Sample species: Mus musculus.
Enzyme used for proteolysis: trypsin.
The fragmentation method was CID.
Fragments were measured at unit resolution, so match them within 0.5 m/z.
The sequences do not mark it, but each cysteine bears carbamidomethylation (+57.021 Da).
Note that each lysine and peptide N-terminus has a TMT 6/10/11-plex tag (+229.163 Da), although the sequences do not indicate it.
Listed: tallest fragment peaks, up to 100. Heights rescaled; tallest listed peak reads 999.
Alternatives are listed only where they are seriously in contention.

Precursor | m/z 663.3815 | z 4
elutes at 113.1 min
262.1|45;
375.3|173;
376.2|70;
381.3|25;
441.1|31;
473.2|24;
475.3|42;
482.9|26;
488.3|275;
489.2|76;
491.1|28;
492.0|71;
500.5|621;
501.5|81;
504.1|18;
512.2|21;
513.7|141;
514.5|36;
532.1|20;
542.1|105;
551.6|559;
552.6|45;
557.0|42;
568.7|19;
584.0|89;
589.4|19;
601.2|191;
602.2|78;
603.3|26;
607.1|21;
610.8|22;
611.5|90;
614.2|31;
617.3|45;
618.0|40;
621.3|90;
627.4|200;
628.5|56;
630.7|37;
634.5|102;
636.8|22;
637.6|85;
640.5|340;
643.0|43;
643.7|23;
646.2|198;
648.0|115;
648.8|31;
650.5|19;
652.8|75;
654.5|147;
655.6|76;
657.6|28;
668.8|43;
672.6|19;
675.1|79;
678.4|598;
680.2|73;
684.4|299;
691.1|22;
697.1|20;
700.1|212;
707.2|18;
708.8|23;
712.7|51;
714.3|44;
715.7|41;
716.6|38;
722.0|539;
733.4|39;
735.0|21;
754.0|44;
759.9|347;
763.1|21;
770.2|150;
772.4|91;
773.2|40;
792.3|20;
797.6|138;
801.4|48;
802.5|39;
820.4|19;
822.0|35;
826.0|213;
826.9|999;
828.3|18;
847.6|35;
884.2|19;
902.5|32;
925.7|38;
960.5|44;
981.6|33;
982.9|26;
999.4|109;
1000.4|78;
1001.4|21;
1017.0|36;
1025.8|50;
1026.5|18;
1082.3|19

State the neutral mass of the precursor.
The value is 2649.497 Da, the product of (m/z − 1.00728) and 4.

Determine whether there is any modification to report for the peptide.
No, nothing to report.

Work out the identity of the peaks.
y2 262.1 | y3 375.3 | y4 488.3 | y5 601.2 | y7 801.4 | y8 902.5 | y9 999.4 | y9++ 500.5 | y11++ 621.3 | y16+++ 627.4 | b4 772.4 | b10++ 770.2 | b10+++ 513.7 | b11++ 826.9 | b11+++ 551.6 | b15+++ 684.4 | b16+++ 722.0 | b17+++ 759.9 | y9-H2O 981.6 | y4 13C 489.2 | y5 13C 602.2 | b4 13C 773.2 | y9 13C 1000.4

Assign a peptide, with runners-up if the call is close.
QWLDLHLHHEIPTSLLILSR
Confidence: 99%

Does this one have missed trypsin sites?
None.

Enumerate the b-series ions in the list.
b4, b10, b11, b15, b16 and b17.

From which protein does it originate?
Mitochondrial proton/calcium exchanger protein (Letm1, Q9Z2I0), residues 399 to 418.